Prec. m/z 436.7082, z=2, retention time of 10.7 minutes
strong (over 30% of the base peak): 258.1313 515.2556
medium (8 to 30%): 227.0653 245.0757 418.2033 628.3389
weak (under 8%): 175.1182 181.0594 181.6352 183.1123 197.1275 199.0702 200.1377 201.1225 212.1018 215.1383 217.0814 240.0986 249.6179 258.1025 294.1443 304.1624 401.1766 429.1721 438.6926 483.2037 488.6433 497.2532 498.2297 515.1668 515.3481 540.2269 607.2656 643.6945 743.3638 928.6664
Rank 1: EDLPNER
Certainty: 0.99
Modified residues: none
Chemical formula: C35H57N11O15
Monoisotopic mass: 871.4036 Da
Precursor error: -2.0 ppm
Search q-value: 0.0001
Protein match: Protein MSO1 (MSO1, P53604)
Taxon: Saccharomyces cerevisiae
Order not fixed by the main ion series: none
Ions assigned: 175.1182 y1; 212.1018 int(PN); 217.0814 a2; 227.0653 b2-H2O; 245.0757 b2; 249.6179 y4-NH3++; 258.1313 y4++; 304.1624 y2; 401.1766 y3-NH3; 418.2033 y3; 498.2297 y4-NH3; 515.2556 y4; 628.3389 y5; 743.3638 y6

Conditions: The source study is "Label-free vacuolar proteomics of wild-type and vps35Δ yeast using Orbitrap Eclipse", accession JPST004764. The material is from Saccharomyces cerevisiae. Recorded for this sample: strain: BY4741; material: isolated vacuoles; genotype: vps35 deletion; time: stationary phase. enzyme=trypsin. Fragmentation: HCD; instrument: Orbitrap Eclipse.